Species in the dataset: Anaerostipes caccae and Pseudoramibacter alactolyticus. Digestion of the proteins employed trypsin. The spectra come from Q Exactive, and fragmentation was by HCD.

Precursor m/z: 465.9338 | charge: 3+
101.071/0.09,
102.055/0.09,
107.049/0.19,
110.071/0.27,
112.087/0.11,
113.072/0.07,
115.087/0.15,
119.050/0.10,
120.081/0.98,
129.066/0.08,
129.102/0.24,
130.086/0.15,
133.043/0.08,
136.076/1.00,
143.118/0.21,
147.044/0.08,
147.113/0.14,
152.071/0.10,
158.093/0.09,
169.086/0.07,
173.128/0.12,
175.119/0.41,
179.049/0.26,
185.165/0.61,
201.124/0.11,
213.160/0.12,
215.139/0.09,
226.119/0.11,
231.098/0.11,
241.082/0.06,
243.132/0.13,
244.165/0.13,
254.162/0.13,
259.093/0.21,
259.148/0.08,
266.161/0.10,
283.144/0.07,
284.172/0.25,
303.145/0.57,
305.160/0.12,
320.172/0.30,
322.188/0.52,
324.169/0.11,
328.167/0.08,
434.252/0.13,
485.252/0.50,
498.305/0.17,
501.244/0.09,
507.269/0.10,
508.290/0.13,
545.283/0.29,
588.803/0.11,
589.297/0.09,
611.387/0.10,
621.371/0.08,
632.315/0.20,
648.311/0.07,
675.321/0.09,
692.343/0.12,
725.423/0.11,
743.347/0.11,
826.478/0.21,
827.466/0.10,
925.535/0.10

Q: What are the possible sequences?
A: VIEEVTNLTIHK
Posterior probability: 99%

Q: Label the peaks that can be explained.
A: 147.113 is y1, 284.172 is y2, 498.305 is y4, 611.387 is y5, 725.423 is y6, 826.478 is y7, 925.535 is y8, 213.160 is b2, 129.102 is y1-H2O, 130.086 is y1-NH3, 266.161 is y2-H2O, 185.165 is a2, 102.055 is immonium E, 110.071 is immonium H

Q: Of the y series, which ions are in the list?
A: y1, y2, y4, y5, y6, y7 and y8.

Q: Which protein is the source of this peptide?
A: Methylglyoxal synthase (ANACAC_00310, B0M9T7, Anaerostipes caccae), residues 40 to 51.

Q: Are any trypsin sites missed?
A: Zero.